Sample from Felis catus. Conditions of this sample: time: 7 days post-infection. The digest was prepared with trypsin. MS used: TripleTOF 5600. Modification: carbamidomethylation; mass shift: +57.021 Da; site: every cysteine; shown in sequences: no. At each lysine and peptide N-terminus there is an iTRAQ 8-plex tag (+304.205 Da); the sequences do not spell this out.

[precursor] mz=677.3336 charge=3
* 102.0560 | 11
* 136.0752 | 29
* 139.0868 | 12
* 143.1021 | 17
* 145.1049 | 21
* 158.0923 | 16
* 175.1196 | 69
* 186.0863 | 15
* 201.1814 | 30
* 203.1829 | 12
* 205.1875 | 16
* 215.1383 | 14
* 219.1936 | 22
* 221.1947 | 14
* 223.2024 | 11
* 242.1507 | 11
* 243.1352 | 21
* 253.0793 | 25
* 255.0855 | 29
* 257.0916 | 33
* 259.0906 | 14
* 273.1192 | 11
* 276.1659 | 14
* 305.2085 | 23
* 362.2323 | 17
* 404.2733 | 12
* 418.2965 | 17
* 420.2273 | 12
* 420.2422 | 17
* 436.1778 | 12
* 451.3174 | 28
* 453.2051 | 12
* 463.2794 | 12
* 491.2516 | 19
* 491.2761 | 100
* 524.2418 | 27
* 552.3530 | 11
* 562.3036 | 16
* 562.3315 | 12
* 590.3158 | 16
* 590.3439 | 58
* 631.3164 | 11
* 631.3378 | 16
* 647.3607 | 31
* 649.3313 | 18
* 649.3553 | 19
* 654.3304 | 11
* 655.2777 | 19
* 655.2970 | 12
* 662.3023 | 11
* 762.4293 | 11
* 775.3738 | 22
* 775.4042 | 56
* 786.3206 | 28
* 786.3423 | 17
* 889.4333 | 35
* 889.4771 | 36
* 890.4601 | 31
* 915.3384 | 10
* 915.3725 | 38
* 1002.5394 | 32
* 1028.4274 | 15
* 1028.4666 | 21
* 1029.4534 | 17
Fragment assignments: [(102.0560, "immonium E"), (136.0752, "immonium Y"), (158.0923, "y1-NH3"), (175.1196, "y1"), (186.0863, "GQ internal"), (273.1192, "y2-NH3"), (305.2085, "whole tag"), (362.2323, "b1"), (436.1778, "y3-NH3"), (453.2051, "y3"), (463.2794, "a2"), (491.2761, "b2"), (524.2418, "y4"), (590.3439, "b3"), (647.3607, "b4"), (655.2777, "y5"), (786.3206, "y6"), (889.4771, "b6"), (915.3725, "y7"), (1002.5394, "b7"), (1028.4666, "y8")]
Putative peptide: GEVGQNLLEMMAYDR [high, 99%]
Monoisotopic mass: 2028.9916 Da
Error: -6.2 ppm
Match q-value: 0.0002
Species: Felis catus
Precursor neutral mass: 2028.979 Da